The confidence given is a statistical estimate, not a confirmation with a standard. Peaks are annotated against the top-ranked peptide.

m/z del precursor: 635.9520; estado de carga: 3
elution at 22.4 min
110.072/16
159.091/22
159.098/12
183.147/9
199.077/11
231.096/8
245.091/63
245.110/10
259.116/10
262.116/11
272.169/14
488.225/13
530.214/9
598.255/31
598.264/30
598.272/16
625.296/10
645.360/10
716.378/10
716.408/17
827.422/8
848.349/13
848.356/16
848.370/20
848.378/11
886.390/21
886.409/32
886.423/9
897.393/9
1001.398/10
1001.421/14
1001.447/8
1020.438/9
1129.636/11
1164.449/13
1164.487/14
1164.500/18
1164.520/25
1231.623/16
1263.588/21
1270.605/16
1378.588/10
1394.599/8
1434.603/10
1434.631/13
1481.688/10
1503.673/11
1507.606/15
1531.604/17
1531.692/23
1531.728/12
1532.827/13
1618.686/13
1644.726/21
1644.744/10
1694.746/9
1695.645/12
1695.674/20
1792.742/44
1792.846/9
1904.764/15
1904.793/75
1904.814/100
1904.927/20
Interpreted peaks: 1792.742 y15 | 598.255 y15 3+ | 159.091 imm(W) | 1644.726 b14 | 886.390 y7 | 1695.674 y14 | 848.356 y14 2+ | 110.072 imm(H) | 1507.606 y12 | 1001.421 y8 | 1164.487 y9 | 488.225 int. CRVE | 262.116 y2 | 1378.588 y11 | 183.147 a2 | 1020.438 b9
Proposed sequence: LPSTEDVYDCRVEHWG, 99%
Elemental formula: C83H120N22O28S; Monoisotopic mass: 1904.8363 Da; Matched intensity: 25%; Bonds covered: 8 of 15; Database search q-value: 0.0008; Organism: Homo sapiens; Measured neutral mass: 1904.834 Da; Order not fixed by the main ion series: S3-T4, D6-V7, C10-H14, W15-G16

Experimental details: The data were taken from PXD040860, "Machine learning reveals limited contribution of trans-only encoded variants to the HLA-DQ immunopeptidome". This sample is of Homo sapiens origin. Recorded for this sample: run type: fraction series; strain: IHW09052; material: HLA-homozygous B lymphoblastoid cells; medium: RPMI with 15% fetal bovine serum and sodium pyruvate; extract: HLA-DQ-bound peptides (SPVL3 antibody affinity eluate); fraction: RP-HPLC fraction 22. These are peptides measured without any protease digest. Measurements were performed with TripleTOF 5600 as the instrument.